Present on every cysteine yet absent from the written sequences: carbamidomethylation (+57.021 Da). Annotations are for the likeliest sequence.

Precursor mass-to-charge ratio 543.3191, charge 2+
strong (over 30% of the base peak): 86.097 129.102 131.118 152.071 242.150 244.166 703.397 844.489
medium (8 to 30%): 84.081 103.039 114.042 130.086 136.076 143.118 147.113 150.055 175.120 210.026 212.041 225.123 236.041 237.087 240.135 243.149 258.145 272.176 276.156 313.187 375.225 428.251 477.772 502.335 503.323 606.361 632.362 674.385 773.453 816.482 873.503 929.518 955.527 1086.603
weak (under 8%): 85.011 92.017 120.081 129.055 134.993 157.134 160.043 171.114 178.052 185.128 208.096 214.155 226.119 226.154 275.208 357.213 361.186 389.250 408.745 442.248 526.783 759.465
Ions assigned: imm(L/I) = 86.10; b_2 = 242.15; y_8 = 844.49; y_1-H2O = 129.10; y_1 = 147.11; b_3 = 313.19; y_6 = 674.39; y_9-NH3 = 955.53; imm(K-NH3) = 84.08; b_2-NH3 = 225.12; y_7 = 773.45; y_1-NH3 = 130.09; y_4 = 502.34; y_9-H2O++ = 477.77; y_3 = 389.25; y_2 = 275.21; a_2 = 214.16
Plausible peptides:
* LQAVGDLNKK 99%
Modified residues: none
Molecular formula: C47H84N14O15
Calculated monoisotopic mass: 1084.6241 Da
Precursor mass error: -0.4 ppm
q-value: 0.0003
Measured neutral mass: 1084.624 Da
Residues whose order the peaks leave open: L1-Q2, G5-D6

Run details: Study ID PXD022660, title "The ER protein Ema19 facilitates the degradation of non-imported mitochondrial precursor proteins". The study covers Chlamydomonas reinhardtii and Saccharomyces cerevisiae. Yeast grown in full glucose medium, glass-bead lysis, GFP-Trap pull-down, on-bead trypsin digest, C18 stage tips; 30 cm C18 column, 90 min gradient, Q Exactive HF, data-dependent top15 HCD. Sample conditions: material: cell lysate; medium: full medium with 2% glucose; extract: GFP-Trap co-immunoprecipitation, on-bead tryptic digest. Enzymatic digestion was performed using trypsin. Source instrument: Q Exactive HF. Charge deconvolution was applied to those fragments whose charge was readable.